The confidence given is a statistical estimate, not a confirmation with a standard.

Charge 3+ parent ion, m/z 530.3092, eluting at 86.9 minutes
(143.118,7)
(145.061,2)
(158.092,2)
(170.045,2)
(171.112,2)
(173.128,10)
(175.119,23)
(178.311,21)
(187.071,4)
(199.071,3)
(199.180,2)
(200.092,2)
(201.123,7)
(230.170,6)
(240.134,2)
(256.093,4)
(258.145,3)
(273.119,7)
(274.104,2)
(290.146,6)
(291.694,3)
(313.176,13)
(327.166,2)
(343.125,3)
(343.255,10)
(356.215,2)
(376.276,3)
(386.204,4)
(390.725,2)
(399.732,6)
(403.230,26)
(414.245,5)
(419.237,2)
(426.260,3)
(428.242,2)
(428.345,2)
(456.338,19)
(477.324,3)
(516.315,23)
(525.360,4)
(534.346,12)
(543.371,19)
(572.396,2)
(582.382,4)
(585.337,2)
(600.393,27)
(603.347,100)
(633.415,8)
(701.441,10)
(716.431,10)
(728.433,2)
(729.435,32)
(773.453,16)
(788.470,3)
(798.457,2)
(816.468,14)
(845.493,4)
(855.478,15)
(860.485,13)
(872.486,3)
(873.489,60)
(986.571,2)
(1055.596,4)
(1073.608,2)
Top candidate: (tmt)-LLSGESGISLIDR (confidence 99%)
PTMs: a TMT 6/10/11-plex tag on the N-terminus | Chemical formula: C66[13C]4H122N17[15N]O23 | Theoretical neutral mass: 1587.9035 Da | Mass error: +1.4 ppm | Share of listed intensity explained: 83% | Cleavages seen: 12 of 12 | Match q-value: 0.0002 | Neutral mass: 1587.906 Da | Order not fixed by the main ion series: none
Peak annotations:
internal-GI-CO: 143.118
internal-SG: 145.061
y1-NH3: 158.092
internal-GI: 171.112
internal-LS-CO: 173.128
y1: 175.119
internal-GE: 187.071
internal-LS: 201.123
cleaved tag: 230.170
internal-LSG-H2O: 240.134
internal-SGE-H2O: 256.093
internal-LSG: 258.145
y2-NH3: 273.119
internal-SGE: 274.104
y2: 290.146
b1: 343.255
y3-NH3: 386.204
y3: 403.230
a2: 428.345
b2: 456.338
y4: 516.315
b3-H2O: 525.360
b3: 543.371
a4: 572.396
b4-H2O: 582.382
y5-H2O: 585.337
b4: 600.393
y5: 603.347
a5: 701.441
y6: 716.431
b5: 729.435
y7: 773.453
a6: 788.470
b6-H2O: 798.457
b6: 816.468
a7: 845.493
b7-H2O: 855.478
y8: 860.485
b7: 873.489
b8: 986.571
b9-H2O: 1055.596
b9: 1073.608

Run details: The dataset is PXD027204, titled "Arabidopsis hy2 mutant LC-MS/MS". Source organism: Arabidopsis thaliana. Sample conditions: strain: Col-4; material: seedlings; genotype: wild type; medium: half-strength Murashige and Skoog, 1% sucrose, agar; fraction: 5. Protease: trypsin. Precursors were fragmented using HCD; instrument: Orbitrap Fusion Lumos.